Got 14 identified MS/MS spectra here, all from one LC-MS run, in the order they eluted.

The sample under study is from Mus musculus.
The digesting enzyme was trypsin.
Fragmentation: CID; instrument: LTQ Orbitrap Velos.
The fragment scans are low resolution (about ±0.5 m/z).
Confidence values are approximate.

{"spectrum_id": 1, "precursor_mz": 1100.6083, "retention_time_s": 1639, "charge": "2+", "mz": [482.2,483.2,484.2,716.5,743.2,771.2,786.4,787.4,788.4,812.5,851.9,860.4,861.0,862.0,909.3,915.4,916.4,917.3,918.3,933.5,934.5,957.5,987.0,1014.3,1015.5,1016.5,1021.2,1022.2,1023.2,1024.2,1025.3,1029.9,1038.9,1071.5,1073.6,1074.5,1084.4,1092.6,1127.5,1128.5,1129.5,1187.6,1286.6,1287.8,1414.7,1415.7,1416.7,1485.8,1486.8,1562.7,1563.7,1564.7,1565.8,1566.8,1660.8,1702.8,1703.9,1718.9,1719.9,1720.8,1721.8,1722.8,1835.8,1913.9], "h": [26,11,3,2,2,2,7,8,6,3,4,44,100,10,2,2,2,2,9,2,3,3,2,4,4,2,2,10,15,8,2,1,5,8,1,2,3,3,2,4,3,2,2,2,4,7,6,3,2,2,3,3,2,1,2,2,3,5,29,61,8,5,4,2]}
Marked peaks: 786.4 is y7 | 915.4 is y8 +E | 1127.5 is y10 +LV | 1718.9 is y13 +PHK[TMT6plex] | 860.4 is y13++ | 482.2 is b2 +[TMT6plex]-HD | 1073.6 is b5 +PHK[TMT6plex] | 1414.7 is b8 +LVE | 483.2 is b2 M+1
Suggested sequence: [TMT6plex]-HDPHK[TMT6plex]LVEGC[Nethylmaleimide]LVGGR [98%]

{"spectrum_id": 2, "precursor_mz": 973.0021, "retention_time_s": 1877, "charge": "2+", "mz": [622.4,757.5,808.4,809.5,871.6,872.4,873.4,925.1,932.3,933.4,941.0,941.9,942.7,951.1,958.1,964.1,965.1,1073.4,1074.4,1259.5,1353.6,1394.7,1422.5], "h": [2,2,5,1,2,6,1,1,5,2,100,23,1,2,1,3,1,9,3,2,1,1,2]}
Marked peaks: 872.4 is y4 | 1073.4 is b8 | 1259.5 is b9 +W | 964.1 is precursor-H2O++ | 873.4 is y4 M+1
Suggested sequence: [TMT6plex]-GLQTQNSDWYM[Oxidation]K[TMT6plex] [99%]

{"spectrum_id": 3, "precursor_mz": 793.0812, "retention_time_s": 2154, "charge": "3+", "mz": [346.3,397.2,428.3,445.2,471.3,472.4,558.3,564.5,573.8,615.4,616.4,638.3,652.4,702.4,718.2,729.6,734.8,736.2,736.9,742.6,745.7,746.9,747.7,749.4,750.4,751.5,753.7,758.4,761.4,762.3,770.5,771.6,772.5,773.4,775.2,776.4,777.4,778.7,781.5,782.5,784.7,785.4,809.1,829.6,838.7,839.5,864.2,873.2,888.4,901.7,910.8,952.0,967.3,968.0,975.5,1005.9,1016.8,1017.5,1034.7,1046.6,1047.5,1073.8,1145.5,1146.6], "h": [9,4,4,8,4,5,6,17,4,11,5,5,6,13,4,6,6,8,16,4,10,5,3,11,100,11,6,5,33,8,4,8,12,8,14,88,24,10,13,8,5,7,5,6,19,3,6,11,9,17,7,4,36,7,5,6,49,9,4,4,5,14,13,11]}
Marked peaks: 346.3 is y3 +NGR | 445.2 is y4 +V | 558.3 is y5 +L | 615.4 is y6 +G | 702.4 is y7 +S | 975.5 is y10 +SVS | 1046.6 is b8 | 1145.5 is b9 +V | 838.7 is b14++ | 967.3 is b17++ +SGL | 1016.8 is b18++ +V | 1073.8 is b19++ +N | 428.3 is y4-NH3 | 772.5 is y8-NH3 | 901.7 is b16-H2O++ | 745.7 is y15++ or b12++ | 888.4 is y9 or b6 | 616.4 is y6 M+1 | 1146.6 is b9 M+1
Suggested sequence: [TMT6plex]-SSLQQDGTVEQSVSSGLVNGR [90%]

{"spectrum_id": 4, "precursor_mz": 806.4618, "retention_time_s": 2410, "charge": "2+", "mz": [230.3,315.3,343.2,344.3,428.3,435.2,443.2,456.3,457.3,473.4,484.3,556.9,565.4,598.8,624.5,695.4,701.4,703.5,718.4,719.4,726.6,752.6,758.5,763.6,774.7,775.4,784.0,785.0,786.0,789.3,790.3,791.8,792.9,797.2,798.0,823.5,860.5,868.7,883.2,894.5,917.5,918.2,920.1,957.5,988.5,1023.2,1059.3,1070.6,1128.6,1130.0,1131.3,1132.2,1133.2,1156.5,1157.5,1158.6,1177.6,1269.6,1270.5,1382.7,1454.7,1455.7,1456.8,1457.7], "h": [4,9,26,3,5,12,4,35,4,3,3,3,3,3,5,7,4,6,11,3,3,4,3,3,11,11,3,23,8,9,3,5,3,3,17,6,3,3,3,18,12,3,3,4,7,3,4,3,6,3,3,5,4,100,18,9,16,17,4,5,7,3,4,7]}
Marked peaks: 435.2 is y3 +PYR | 718.4 is y6 +PGE | 789.3 is y7 +A | 860.5 is y8 +A | 917.5 is y9 +G | 988.5 is y10 +A | 1156.5 is y12 +PA | 1269.6 is y13 +L | 343.2 is b1 +[TMT6plex]-L | 456.3 is b2 +L | 624.5 is b4 +PA | 695.4 is b5 +A | 752.6 is b6 +G | 823.5 is b7 +A | 894.5 is b8 +A | 1177.6 is b11 +PGE | 315.3 is a1 | 428.3 is a2 | 457.3 is b2 M+1 | 719.4 is y6 M+1 | 790.3 is y7 M+1 | 1157.5 is y12 M+1 | 1270.5 is y13 M+1
Suggested sequence: [TMT6plex]-LLPAAGAAPGEPYR [99%]

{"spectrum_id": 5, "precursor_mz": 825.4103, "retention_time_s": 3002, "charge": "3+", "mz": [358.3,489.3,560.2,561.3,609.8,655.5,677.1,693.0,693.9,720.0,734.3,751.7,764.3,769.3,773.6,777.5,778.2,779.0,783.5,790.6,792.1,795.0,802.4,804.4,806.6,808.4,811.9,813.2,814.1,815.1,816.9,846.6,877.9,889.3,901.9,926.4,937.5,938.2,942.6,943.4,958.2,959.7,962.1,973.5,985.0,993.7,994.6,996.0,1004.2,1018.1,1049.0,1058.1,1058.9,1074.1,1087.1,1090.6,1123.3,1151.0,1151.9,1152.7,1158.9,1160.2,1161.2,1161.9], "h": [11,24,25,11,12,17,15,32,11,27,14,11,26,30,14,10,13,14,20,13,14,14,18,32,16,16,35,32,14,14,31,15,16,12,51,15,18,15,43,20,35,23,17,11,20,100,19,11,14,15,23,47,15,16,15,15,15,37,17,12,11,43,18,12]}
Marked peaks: 489.3 is y4 | 560.2 is y5 +A | 802.4 is y7 +EL | 358.3 is b1 +[TMT6plex]-Q | 655.5 is b4 +PTV | 942.6 is b7 +TSV | 958.2 is b15++ | 993.7 is b16++ +A | 1058.1 is b17++ +E | 1151.0 is b19++ +GQ | 561.3 is y5 M+1
Suggested sequence: [TMT6plex]-QPTVTSVC[Nethylmaleimide]SESAQELAEGQR [90%]

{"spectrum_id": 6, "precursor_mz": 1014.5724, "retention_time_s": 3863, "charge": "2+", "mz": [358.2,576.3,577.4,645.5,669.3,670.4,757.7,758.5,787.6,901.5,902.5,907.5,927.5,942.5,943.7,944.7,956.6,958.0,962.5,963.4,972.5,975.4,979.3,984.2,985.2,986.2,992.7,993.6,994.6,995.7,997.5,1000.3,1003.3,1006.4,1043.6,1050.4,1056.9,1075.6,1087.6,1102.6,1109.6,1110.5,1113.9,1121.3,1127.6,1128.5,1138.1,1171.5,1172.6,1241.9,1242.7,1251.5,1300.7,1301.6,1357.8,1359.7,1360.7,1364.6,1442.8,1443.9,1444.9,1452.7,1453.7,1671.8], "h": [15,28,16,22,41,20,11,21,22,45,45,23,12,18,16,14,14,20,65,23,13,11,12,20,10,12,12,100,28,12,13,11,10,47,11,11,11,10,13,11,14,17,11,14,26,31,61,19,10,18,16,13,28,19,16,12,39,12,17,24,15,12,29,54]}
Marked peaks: 576.3 is y3 +LK[TMT6plex]S | 901.5 is y6 +PLD | 1359.7 is y10 | 358.2 is b1 +[TMT6plex]-Q | 669.3 is b4 +PVD | 927.5 is b6 +EE | 1127.6 is b8 +SI | 1452.7 is b11 +PLD | 962.5 is b13++ +LK[TMT6plex] | 1109.6 is b8-H2O | 1110.5 is b8-NH3 | 1006.4 is precursor-NH3++ | 670.4 is b4 M+1
Suggested sequence: [TMT6plex]-QPVDEESIPLDLK[TMT6plex]S [99%]

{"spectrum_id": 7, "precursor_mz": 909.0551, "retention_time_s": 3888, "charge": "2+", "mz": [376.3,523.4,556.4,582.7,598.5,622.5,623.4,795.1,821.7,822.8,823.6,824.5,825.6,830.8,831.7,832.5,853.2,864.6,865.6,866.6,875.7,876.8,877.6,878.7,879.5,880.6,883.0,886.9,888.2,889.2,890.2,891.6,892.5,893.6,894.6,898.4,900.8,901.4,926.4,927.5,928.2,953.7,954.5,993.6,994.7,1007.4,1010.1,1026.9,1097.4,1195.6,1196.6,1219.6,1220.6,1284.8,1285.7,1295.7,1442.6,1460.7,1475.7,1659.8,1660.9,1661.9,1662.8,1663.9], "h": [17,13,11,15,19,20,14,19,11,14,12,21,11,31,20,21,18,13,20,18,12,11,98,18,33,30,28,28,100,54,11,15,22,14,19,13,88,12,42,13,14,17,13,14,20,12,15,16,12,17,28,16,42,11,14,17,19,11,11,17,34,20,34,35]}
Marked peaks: 376.3 is y1 +K[TMT6plex] | 523.4 is y2 +F | 622.5 is y3 +V | 864.6 is y5 +LE | 993.6 is y6 +E | 1219.6 is y8 +PE | 598.5 is b3 +[TMT6plex]-VLR | 824.5 is b5 +PE | 953.7 is b6 +E | 1195.6 is b8 +LE | 825.6 is b5 M+1 | 954.5 is b6 M+1
Suggested sequence: [TMT6plex]-VLRPEELEVFK[TMT6plex] [90%]

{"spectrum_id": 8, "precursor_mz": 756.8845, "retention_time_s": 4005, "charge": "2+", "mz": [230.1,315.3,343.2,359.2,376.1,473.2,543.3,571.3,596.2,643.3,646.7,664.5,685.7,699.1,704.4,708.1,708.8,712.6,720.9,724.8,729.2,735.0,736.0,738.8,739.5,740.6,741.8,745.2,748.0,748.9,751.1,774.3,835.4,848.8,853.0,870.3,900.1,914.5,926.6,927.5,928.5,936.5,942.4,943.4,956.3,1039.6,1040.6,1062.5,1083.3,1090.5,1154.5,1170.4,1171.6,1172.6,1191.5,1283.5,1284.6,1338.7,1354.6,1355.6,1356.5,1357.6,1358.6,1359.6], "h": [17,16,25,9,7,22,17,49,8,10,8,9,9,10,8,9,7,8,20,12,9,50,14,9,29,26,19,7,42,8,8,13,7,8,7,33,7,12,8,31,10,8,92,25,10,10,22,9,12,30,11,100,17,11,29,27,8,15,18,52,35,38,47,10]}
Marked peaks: 643.3 is y5 | 774.3 is y6 +M | 942.4 is y8 +PA | 1170.4 is y9 +C[Nethylmaleimide] | 343.2 is b1 +[TMT6plex]-L | 571.3 is b2 +C[Nethylmaleimide] | 739.5 is b4 +PA | 870.3 is b5 +M | 927.5 is b6 +G | 1090.5 is b7 +Y | 1191.5 is b8 +T | 1338.7 is b9 +F | 315.3 is a1 | 543.3 is a2 | 748.0 is precursor-H2O++ | 928.5 is b6 M+1 | 943.4 is y8 M+1 | 1171.6 is y9 M+1
Suggested sequence: [TMT6plex]-LC[Nethylmaleimide]PAMGYTFR [99%]

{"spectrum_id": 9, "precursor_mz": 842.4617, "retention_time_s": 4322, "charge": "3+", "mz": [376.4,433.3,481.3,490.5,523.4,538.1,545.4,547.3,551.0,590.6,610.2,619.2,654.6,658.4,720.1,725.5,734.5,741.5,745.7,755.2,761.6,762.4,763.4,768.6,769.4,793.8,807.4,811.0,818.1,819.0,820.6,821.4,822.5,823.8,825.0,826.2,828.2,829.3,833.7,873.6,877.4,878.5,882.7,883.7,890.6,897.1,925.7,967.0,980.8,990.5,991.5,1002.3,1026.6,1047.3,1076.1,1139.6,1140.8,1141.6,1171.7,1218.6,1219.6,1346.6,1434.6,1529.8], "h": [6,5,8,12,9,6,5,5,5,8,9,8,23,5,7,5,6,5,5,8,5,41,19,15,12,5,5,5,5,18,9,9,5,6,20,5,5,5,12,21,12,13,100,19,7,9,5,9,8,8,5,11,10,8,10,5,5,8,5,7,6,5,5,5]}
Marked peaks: 376.4 is y1 +K[TMT6plex] | 523.4 is y2 +F | 762.4 is y5 +PAA | 877.4 is y6 +D | 990.5 is y7 +L | 1346.6 is y10 +GAC[Nethylmaleimide] | 741.5 is b6 | 878.5 is b7 +H | 490.5 is b8++ +T | 590.6 is b10++ +LS | 654.6 is b12++ +GA | 768.6 is b13++ +C[Nethylmaleimide] | 825.0 is b14++ +L | 882.7 is b15++ +D | 1002.3 is b18++ +PAA | 873.6 is b15-H2O++ | 763.4 is y5 M+1 | 991.5 is y7 M+1
Suggested sequence: [TMT6plex]-AAQIGAHTLSGAC[Nethylmaleimide]LDPAAFK[TMT6plex] [99%]

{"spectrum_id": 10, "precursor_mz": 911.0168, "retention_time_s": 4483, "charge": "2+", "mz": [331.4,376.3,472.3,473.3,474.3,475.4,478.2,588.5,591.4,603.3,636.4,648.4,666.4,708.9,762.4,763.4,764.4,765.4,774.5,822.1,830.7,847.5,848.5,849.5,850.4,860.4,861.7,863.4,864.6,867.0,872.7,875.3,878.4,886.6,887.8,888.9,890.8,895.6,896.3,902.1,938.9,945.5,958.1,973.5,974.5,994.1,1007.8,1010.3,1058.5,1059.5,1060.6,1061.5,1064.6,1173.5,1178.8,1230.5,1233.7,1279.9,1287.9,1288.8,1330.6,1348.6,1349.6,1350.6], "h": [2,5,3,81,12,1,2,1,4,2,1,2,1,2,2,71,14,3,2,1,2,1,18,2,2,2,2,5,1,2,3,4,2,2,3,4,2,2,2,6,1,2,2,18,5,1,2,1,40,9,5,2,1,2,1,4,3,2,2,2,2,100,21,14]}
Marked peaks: 376.3 is y1 +K[TMT6plex] | 473.3 is y2 +P | 848.5 is y5 +PYD | 1058.5 is y7 +PI | 1230.5 is y9 +GD | 591.4 is b3 +[TMT6plex]-TFL | 648.4 is b4 +G | 763.4 is b5 +D | 973.5 is b7 +PI | 1233.7 is b9 +PY | 1348.6 is b10 +D | 472.3 is y6-H2O++ | 902.1 is precursor-H2O++ | 474.3 is y2 M+1 | 764.4 is b5 M+1 | 849.5 is y5 M+1 | 974.5 is b7 M+1 | 1059.5 is y7 M+1 | 1349.6 is b10 M+1
Suggested sequence: [TMT6plex]-TFLGDPIPYDPK[TMT6plex] [99%]

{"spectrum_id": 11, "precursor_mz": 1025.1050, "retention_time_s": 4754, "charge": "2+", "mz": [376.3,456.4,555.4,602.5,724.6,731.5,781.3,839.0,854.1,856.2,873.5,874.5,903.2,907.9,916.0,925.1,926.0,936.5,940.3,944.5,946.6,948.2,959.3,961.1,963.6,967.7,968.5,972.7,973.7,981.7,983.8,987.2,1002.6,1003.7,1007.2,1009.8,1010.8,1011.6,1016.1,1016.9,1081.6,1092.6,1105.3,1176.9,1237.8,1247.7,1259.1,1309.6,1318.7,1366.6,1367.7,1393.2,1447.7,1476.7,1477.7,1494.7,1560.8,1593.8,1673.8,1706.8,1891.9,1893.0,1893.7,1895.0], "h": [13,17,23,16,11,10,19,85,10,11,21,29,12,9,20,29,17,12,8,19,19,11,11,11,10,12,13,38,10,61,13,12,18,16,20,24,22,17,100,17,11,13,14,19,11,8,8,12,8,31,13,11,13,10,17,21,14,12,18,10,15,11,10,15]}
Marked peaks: 376.3 is y1 +K[TMT6plex] | 602.5 is y3 +LI | 731.5 is y4 +E | 873.5 is y6 +AA | 944.5 is y7 +A | 1081.6 is y8 +H | 1309.6 is y9 +C[Nethylmaleimide] | 1366.6 is y10 +G | 1494.7 is y11 +Q | 1593.8 is y12 +V | 1706.8 is y13 +L | 854.1 is y13++ | 456.4 is b2 +[TMT6plex]-IL | 555.4 is b3 +V | 968.5 is b6 +QGC[Nethylmaleimide] | 1247.7 is b9 +HAA | 1318.7 is b10 +A | 1447.7 is b11 +E | 1560.8 is b12 +L | 1673.8 is b13 +I | 1476.7 is y11-H2O | 1477.7 is y11-NH3 | 1016.1 is precursor-H2O++ | 1367.7 is y10 M+1
Suggested sequence: [TMT6plex]-ILVQGC[Nethylmaleimide]HAAAELIK[TMT6plex] [99%]

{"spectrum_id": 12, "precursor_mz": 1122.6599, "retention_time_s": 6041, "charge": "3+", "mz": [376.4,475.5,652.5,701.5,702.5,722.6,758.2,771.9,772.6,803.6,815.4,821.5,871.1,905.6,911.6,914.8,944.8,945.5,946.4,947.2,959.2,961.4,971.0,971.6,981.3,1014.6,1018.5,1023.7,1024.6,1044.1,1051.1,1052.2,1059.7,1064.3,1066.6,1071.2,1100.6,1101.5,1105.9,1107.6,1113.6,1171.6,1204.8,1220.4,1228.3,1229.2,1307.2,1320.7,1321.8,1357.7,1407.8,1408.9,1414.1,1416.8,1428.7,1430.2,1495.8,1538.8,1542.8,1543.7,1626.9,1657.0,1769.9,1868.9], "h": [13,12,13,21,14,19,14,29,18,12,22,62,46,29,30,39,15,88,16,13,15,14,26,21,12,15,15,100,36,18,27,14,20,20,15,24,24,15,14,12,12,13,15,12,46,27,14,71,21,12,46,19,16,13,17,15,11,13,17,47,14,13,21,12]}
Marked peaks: 376.4 is y1 +K[TMT6plex] | 652.5 is y3 +IY | 911.6 is y6 +GTT | 1320.7 is y10 | 1407.8 is y11 +S | 1538.8 is y12 +M | 1100.6 is b6 | 722.6 is b10++ | 1542.8 is b11 +V | 771.9 is b11++ | 821.5 is b12++ +V | 871.1 is b13++ +V | 914.8 is b14++ +S | 1023.7 is b16++ +MS | 1107.6 is b18++ +PA | 1171.6 is b19++ +Q | 1228.3 is b20++ +L | 1307.2 is b22++ +GT | 1357.7 is b23++ +T | 1414.1 is b24++ +I | 905.6 is b14-H2O++ | 1014.6 is b16-H2O++ | 1101.5 is b6 M+1 | 1321.8 is y10 M+1 | 1408.9 is y11 M+1
Suggested sequence: [TMT6plex]-EK[TMT6plex]ISALQSAGVVVSMSPAQLGTTIYK[TMT6plex] [90%]

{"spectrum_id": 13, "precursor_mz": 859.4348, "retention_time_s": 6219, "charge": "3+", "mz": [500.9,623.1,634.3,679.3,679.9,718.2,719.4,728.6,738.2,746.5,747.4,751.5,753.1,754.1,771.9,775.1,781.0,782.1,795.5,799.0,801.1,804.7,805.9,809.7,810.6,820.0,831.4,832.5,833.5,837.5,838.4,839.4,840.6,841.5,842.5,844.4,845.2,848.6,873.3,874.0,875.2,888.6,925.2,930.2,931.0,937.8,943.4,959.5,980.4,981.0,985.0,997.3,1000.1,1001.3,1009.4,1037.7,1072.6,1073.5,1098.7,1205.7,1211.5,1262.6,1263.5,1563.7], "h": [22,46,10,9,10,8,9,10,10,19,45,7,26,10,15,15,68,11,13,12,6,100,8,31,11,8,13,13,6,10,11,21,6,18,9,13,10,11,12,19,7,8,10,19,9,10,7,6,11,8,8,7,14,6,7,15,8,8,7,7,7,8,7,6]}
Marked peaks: 718.2 is y7 | 831.4 is y8 +L | 959.5 is y9 +Q | 1072.6 is y10 +L | 500.9 is b7++ | 623.1 is b9++ +ED | 679.3 is b10++ +L | 753.1 is b11++ +F | 809.7 is b12++ +L | 873.3 is b13++ +Q | 930.2 is b14++ +L | 980.4 is b15++ +T | 1009.4 is b16++ +G | 1037.7 is b17++ +G | 781.0 is b19+++ +HE | 804.7 is b20+++ +A | 837.5 is y15-H2O++ | 1000.1 is b16-H2O++
Suggested sequence: [TMT6plex]-ARGEELDEDLFLQLTGGHEAF [99%]

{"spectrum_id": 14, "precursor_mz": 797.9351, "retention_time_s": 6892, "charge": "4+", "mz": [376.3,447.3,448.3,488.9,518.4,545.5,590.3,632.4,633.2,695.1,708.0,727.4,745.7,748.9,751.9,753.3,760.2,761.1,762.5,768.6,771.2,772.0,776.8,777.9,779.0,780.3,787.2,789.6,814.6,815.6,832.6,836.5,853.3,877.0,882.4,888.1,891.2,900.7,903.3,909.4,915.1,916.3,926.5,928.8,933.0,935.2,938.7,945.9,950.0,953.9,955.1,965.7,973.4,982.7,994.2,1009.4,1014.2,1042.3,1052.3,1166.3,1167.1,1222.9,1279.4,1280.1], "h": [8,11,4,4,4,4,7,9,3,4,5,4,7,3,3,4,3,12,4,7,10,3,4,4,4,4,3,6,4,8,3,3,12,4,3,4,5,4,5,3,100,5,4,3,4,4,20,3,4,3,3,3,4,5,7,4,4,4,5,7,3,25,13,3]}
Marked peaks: 376.3 is y1 +K[TMT6plex] | 447.3 is y2 +A | 518.4 is y3 +A | 632.4 is y4 +N | 1222.9 is b18++ | 1279.4 is b19++ +I | 915.1 is b21+++ +NA | 448.3 is y2 M+1 | 633.2 is y4 M+1
Suggested sequence: [TMT6plex]-YINENLIINTDELGRDC[Nethylmaleimide]LINAAK[TMT6plex] [99%]